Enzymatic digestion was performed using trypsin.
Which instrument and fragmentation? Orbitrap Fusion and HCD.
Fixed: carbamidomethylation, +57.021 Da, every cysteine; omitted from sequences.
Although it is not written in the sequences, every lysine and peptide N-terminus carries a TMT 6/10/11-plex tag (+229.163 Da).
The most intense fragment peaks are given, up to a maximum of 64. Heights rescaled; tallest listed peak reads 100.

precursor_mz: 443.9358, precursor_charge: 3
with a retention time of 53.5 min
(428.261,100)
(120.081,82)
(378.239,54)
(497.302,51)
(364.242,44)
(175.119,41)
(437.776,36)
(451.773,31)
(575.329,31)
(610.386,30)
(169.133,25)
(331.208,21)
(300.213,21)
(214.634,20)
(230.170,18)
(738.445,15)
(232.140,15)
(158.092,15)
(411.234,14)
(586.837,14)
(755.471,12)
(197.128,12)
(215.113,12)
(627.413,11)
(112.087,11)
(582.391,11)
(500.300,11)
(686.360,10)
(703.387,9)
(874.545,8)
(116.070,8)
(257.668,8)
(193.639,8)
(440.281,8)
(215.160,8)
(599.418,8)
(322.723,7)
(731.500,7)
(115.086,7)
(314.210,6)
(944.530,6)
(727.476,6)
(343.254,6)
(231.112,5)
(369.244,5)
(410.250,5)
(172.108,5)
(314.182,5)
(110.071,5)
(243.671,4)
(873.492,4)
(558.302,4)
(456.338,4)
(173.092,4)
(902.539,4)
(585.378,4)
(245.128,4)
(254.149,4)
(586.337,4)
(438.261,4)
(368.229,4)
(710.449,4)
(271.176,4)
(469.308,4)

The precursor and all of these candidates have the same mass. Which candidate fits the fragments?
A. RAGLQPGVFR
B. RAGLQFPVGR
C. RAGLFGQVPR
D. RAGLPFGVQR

Answer B: RAGLQFPVGR.

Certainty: confident
Peaks accounted for:
imm. R-NH3: 112.087
imm. F: 120.081
y1-NH3: 158.092
internal PV-CO: 169.133
y1: 175.119
b1++: 193.639
internal PV: 197.128
y4++: 214.634
y2-NH3: 215.113
whole tag: 230.170
y2: 232.140
internal FP: 245.128
internal PVG: 254.149
b3++: 257.668
y3-NH3: 314.182
b4++: 314.210
y3: 331.208
b5++: 378.239
y4-H2O: 410.250
y4-NH3: 411.234
y4: 428.261
p-NH3+++: 438.261
b2-NH3: 440.281
b6++: 451.773
b3-NH3: 497.302
b7++: 500.300
y5-NH3: 558.302
y5: 575.329
a4: 599.418
b4-NH3: 610.386
b4: 627.413
y6-NH3: 686.360
y6: 703.387
a5: 727.476
b5-NH3: 738.445
b5: 755.471
y8: 873.492
a6: 874.545
b6: 902.539
y9: 944.530